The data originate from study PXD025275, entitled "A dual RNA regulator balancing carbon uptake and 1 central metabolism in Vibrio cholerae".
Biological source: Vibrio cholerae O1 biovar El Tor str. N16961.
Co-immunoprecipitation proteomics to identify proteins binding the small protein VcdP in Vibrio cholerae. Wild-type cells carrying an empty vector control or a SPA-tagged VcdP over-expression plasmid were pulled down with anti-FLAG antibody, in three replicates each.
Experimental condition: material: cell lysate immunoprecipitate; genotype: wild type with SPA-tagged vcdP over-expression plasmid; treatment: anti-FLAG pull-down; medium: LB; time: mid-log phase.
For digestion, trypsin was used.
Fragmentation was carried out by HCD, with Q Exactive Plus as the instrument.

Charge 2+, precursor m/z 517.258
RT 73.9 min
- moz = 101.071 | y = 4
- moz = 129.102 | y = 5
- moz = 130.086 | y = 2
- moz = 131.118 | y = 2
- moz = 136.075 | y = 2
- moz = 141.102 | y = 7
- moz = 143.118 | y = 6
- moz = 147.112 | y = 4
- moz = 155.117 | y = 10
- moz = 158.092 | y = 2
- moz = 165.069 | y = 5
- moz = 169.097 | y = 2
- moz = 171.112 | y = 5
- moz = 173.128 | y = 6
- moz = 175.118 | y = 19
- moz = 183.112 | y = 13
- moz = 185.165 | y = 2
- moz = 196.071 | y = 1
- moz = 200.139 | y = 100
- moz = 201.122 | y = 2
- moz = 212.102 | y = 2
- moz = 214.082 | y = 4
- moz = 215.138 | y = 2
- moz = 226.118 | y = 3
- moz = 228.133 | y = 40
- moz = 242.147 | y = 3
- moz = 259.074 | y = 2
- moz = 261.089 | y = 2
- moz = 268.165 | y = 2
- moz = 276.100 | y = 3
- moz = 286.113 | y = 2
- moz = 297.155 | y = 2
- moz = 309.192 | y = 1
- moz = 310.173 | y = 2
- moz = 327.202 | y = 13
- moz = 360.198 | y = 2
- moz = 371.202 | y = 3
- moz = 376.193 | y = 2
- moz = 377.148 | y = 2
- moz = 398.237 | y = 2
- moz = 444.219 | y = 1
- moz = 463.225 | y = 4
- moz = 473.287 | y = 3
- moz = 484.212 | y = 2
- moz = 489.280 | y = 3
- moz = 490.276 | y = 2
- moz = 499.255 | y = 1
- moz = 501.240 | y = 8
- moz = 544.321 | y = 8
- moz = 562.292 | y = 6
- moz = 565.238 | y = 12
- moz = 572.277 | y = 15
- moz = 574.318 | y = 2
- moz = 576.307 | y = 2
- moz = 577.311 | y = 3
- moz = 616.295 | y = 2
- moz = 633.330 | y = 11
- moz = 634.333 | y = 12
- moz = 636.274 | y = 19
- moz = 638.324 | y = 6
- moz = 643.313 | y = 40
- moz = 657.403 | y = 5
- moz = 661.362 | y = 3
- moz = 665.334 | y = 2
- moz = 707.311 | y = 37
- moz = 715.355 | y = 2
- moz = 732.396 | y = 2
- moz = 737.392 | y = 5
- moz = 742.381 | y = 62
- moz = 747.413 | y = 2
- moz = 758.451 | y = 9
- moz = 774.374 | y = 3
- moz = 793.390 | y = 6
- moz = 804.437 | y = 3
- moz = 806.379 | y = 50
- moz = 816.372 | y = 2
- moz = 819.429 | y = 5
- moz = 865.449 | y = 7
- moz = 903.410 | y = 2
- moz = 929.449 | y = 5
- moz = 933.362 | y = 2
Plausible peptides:
  NIVAAGM(ox)ADR (prob. 99%)
Calculated monoisotopic mass: 1032.5022 Da; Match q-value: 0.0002; Protein: S-adenosylmethionine synthase (metK, Q9KUP3); Position in protein: 286-295; Species: Vibrio cholerae; Precursor neutral mass: 1032.501 Da
Identified fragments: 143.118: int VA-CO, 158.092: y1-NH3, 171.112: int VA, 175.118: y1, 200.139: a2, 228.133: b2, 242.147: int VAA, 276.100: int AGM(ox), 309.192: b3-H2O, 310.173: b3-NH3, 327.202: b3, 398.237: b4, 444.219: y4-CH4SO, 501.240: y5-CH4SO, 565.238: y5, 572.277: y6-CH4SO, 636.274: y6, 643.313: y7-CH4SO, 707.311: y7, 742.381: y8-CH4SO, 806.379: y8